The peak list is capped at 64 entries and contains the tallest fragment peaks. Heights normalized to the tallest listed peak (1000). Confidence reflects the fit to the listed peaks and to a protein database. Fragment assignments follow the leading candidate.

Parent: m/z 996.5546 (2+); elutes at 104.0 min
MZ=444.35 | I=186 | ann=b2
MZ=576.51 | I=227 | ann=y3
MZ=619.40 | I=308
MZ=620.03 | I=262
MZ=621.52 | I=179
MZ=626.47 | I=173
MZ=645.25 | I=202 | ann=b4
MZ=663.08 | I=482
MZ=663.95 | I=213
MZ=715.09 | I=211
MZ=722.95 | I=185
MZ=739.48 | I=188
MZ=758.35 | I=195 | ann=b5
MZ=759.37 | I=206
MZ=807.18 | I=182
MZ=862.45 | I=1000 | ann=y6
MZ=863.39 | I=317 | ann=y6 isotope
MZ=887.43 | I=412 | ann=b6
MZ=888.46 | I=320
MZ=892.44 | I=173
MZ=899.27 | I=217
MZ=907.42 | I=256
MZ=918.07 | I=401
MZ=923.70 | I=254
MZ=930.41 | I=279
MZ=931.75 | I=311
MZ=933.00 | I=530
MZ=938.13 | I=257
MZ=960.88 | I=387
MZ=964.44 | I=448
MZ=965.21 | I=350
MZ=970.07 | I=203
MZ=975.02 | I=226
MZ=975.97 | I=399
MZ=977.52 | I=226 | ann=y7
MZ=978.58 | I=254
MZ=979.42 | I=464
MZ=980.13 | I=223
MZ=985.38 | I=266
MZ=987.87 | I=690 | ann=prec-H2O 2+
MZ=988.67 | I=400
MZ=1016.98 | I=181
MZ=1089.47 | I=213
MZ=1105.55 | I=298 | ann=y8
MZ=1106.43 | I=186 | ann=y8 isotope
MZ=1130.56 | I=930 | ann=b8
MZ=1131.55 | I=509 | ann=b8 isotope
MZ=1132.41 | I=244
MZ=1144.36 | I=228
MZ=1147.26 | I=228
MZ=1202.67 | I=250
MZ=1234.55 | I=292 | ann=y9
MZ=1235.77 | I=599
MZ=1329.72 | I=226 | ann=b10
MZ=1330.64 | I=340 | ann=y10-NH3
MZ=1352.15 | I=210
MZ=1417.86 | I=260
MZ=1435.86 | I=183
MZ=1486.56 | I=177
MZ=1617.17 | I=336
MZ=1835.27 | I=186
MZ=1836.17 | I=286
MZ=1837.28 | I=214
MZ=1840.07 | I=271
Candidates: {"[+229.1629]-TLNSLEQDAQSSLK[+229.1629]": "99%"}
Theoretical neutral mass: 1991.0941 Da
Intensity explained: 32%
Cleavages seen: 8 of 13
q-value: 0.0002
Protein match: Viral life cyclerelated protein (PAPYR_4930, A0ABQ8UIS8)
Protein positions: 891-904

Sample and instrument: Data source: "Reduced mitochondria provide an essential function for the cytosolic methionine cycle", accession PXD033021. The sample was prepared from Paratrimastix pyriformis. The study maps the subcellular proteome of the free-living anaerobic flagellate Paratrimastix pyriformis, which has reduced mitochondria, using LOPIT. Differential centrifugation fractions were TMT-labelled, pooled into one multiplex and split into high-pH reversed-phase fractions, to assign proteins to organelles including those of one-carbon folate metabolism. The peptides result from digestion with trypsin. The instrument was Orbitrap Fusion, and the fragmentation method was CID. Fragment m/z values are accurate only to about 0.5.